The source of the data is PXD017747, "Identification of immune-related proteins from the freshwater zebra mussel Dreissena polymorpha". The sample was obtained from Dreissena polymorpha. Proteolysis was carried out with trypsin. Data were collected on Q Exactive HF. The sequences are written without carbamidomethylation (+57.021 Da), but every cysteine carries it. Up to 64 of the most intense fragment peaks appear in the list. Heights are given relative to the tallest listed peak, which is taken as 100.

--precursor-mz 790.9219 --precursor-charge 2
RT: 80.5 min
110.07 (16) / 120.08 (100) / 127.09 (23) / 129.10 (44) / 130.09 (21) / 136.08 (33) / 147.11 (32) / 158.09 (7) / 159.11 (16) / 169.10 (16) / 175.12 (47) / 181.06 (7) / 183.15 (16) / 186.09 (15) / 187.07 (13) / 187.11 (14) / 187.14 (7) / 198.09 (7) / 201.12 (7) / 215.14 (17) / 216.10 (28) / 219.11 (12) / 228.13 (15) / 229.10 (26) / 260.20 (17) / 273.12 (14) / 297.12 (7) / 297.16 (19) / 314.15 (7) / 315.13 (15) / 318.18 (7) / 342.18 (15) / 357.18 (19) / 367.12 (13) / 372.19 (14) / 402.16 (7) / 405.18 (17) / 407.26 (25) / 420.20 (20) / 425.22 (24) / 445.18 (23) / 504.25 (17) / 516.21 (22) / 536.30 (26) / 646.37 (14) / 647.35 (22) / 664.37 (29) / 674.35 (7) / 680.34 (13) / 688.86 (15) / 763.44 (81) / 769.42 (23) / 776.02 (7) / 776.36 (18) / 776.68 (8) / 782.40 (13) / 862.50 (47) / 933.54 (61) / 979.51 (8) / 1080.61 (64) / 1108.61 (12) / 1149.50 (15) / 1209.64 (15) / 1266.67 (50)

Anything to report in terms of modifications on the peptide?
Modifications to report: none.

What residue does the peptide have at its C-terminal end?
Lysine (K)

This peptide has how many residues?
The peptide has 14 residues.

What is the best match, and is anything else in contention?
VSQGEFAVVQEFLK
Estimated confidence: secure

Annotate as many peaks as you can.
120.08	imm. F
763.44	y6
1080.61	y9
933.54	y8
1266.67	y11
862.50	y7
129.10	y1-H2O
147.11	y1
664.37	y5
216.10	int. SQ
536.30	y4
407.26	y3
130.09	y1-NH3
297.16	b3-H2O
357.18	int. VQE
405.18	int. QEF
504.25	int. VQEF
260.20	y2
159.11	a2
169.10	b2-H2O
186.09	int. QG
1209.64	y10
315.13	int. QGE
688.86	y12-H2O²⁺
228.13	int. VQ
187.11	b2
372.19	b4
273.12	int. SQG
187.07	int. GE
782.40	p-NH3²⁺
219.11	int. FA
158.09	int. QG-CO
402.16	int. SQGE
318.18	int. FAV
198.09	int. SQ-H2O
297.12	int. QGE-H2O